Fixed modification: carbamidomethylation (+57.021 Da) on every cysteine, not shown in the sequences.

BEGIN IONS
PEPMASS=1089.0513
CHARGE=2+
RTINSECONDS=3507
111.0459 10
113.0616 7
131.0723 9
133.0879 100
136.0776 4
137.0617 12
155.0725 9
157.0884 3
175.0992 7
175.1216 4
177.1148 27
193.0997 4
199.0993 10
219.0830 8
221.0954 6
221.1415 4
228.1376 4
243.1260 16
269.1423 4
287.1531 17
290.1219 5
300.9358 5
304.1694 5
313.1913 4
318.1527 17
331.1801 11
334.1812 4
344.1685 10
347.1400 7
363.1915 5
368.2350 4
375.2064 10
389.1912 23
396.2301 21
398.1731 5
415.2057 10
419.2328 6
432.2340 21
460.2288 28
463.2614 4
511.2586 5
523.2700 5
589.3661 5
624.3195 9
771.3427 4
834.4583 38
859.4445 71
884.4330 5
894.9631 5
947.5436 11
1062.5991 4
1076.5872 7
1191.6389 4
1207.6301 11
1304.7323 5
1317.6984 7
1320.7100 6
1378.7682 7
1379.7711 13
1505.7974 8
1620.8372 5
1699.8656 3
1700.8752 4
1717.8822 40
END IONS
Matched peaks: 175.12 -> y(1) +R; 523.27 -> y(4) +SNF; 624.32 -> y(5) +T; 834.46 -> y(7) +PI; 947.54 -> y(8) +L; 1076.59 -> y(9) +E; 1207.63 -> y(10) +M; 1320.71 -> y(11) +I; 1505.80 -> y(13) +GQ; 1620.84 -> y(14) +N[+0.9840]; 1717.88 -> y(15) +P; 859.44 -> y(15)^2; 894.96 -> y(16)^2 +A; 318.15 -> b(3) +GLM[+15.9949]; 389.19 -> b(4) +A; 460.23 -> b(5) +A; 1699.87 -> y(15)-H2O; 396.23 -> b(5)-CH4SO; 432.23 -> a(5); 290.12 -> internal M[+15.9949]AA; 398.17 -> internal PN[+0.9840]GQ; 511.26 -> internal PN[+0.9840]GQI; 1700.88 -> y(15)-H2O 13C
Assignment: GLM[+15.9949]AAPN[+0.9840]GQIMELPITSNFR
Probability: 0.99
Chemical formula: C94H153N25O30S2 | Theoretical neutral mass: 2176.0657 Da | Error: +10.3 ppm | Matched intensity: 47% | Backbone bonds with an ion: 13 of 19 | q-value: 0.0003

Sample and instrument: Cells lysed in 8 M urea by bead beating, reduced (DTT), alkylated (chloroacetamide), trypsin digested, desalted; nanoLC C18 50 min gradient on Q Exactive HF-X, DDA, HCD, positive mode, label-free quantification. The sample: material: bacterial cells; medium: meat simulation medium; time: exponential growth phase. The protease here was trypsin. The fragmentation method was HCD, and the measurements were made on Q Exactive HF-X.